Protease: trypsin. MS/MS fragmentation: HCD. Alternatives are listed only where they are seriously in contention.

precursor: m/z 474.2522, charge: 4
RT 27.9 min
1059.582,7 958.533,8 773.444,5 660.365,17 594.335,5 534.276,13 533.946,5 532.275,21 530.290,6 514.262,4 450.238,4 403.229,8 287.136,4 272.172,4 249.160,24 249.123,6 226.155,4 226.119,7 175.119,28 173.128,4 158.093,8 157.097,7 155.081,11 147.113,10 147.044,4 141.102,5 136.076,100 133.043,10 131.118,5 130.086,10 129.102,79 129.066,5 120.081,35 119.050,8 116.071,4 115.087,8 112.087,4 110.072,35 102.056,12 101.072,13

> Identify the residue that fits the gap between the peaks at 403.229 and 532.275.
Gap: 129.046 | Match: glutamate (E) | Residue mass: 129.043

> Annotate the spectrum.
101.072: imm Q | 102.056: imm E | 112.087: imm R-NH3 | 133.043: imm C(cam) | 136.076: imm Y | 158.093: y_1-NH3 | 175.119: y_1 | 249.160: a_2 | 287.136: y_2-NH3 | 403.229: y_3 | 514.262: y_4-H2O | 530.290: y_9 2+ | 532.275: y_4 | 594.335: y_10 2+ | 660.365: y_5 | 773.444: y_6 | 958.533: y_8 | 1059.582: y_9

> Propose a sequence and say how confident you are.
YIQAAC(cam)KTGQIKEVER (confidence 99%)

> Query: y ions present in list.
y1, y3, y4, y5, y6, y8, y9 and y10.

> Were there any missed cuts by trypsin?
2 (after K7 and K12).